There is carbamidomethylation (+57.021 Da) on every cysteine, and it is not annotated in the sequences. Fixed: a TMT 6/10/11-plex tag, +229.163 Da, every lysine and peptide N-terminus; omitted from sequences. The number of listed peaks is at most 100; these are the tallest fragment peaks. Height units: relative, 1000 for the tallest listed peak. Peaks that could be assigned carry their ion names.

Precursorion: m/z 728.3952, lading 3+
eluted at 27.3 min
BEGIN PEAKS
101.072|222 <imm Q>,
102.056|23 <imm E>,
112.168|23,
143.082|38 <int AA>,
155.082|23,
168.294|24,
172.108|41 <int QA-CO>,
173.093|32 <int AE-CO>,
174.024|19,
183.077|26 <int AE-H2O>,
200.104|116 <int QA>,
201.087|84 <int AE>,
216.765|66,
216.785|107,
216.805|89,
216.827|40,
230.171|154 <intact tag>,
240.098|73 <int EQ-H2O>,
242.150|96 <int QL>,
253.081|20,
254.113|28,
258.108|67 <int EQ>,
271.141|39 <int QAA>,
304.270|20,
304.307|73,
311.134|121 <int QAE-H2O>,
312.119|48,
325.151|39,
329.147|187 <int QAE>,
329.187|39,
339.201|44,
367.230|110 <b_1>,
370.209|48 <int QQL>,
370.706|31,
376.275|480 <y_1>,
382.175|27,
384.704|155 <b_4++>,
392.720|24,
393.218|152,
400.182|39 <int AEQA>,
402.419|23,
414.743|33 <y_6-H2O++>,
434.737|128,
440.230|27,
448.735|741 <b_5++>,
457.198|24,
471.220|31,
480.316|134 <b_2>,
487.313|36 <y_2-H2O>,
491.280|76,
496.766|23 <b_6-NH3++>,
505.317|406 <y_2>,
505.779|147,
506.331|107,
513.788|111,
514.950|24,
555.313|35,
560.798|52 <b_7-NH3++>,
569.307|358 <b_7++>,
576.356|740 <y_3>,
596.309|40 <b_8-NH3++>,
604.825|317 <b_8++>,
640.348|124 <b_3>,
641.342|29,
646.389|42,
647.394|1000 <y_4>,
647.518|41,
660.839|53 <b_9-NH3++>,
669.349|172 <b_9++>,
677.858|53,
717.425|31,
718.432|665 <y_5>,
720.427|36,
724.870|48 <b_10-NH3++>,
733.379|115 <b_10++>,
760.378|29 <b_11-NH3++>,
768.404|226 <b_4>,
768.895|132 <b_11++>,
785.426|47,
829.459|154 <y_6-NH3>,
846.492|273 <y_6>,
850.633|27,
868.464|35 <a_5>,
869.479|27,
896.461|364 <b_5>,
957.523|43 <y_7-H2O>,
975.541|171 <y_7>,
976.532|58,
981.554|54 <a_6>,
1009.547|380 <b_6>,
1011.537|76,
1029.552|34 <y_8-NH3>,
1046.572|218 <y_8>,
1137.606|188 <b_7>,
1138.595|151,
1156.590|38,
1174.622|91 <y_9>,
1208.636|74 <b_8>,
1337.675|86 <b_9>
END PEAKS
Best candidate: HLCQQLQAEQAAAEK, secure
Formula: C87[13C]8H157N25[15N]2O29S; Error: +3.1 ppm; Bond coverage: 14 of 14; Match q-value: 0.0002; From protein: Nuclear mitotic apparatus protein 1 (Numa1, F1LW91); Position in protein: 1359-1373; Taxon: Rattus norvegicus; Neutral mass: 2182.164 Da; Order not shown by the fragments: none

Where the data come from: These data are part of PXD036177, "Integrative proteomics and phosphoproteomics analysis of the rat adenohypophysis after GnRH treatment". The sample analysed here came from Rattus norvegicus. Sample details: material: adenohypophysis; multiplexed conditions: negative control and GnRH (gonadorelin) treated. The peptides result from digestion with trypsin. Tandem mass spectra were obtained on Q Exactive HF by means of HCD fragmentation.